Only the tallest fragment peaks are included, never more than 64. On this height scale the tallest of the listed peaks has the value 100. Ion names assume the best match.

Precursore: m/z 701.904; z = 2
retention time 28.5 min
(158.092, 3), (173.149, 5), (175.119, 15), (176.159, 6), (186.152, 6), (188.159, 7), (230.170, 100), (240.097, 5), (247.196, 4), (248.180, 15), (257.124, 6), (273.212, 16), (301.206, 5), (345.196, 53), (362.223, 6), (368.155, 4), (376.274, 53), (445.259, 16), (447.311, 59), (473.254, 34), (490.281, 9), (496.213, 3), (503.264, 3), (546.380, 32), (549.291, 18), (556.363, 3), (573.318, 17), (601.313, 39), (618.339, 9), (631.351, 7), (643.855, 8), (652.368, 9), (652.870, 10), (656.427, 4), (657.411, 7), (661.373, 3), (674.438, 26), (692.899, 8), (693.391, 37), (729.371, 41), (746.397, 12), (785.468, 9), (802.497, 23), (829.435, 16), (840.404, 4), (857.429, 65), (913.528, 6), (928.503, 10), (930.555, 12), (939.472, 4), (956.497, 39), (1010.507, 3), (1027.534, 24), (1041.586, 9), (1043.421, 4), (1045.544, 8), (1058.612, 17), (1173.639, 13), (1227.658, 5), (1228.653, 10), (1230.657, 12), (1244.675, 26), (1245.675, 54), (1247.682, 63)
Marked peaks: y(1) (376.274) | y(2) (447.311) | y(3) (546.380) | y(4) (674.438) | y(5) (802.497) | y(6) (930.555) | y(7) (1058.612) | b(1) (345.196) | b(2) (473.254) | b(3) (601.313) | b(4) (729.371) | b(5) (857.429) | b(6) (956.497) | b(7) (1027.534) | y(4)-H2O (656.427) | y(4)-NH3 (657.411) | y(5)-NH3 (785.468) | y(6)-NH3 (913.528) | y(7)-NH3 (1041.586) | b(5)-NH3 (840.404) | b(6)-NH3 (939.472) | b(7)-NH3 (1010.507) | a(2) (445.259) | a(3) (573.318) | a(5) (829.435) | a(6) (928.503) | p-H2O++ (692.899) | p-NH3++ (693.391) | internal QQ (257.124) | intact tag (230.170)
Putative IDs:
1) [TMT6plex]-DQQQQVAK[TMT6plex] | very strong, 99%
PTMs: a TMT 6/10/11-plex tag on the N-terminus and a TMT 6/10/11-plex tag on K8
Formula: C54[13C]8H105N15[15N]2O19
Intensity explained: 67%
From protein: Lipid droplet defective, isoform E (ldd, X2JG15)
Taxon: Drosophila melanogaster
Precursor neutral mass: 1401.793 Da
Residues whose order the peaks leave open: none

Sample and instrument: The material is from Drosophila melanogaster. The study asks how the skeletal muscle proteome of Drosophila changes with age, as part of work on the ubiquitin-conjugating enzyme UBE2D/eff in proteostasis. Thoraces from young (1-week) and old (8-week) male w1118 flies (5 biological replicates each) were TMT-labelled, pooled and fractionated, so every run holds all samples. Experimental condition: run type: fraction series; strain: w1118; material: thorax (skeletal muscle), male; mixed conditions: age 1 week and 8 weeks; fraction: 5. Proteins were cut into peptides with trypsin. Instrument: Orbitrap Fusion; fragmentation: HCD.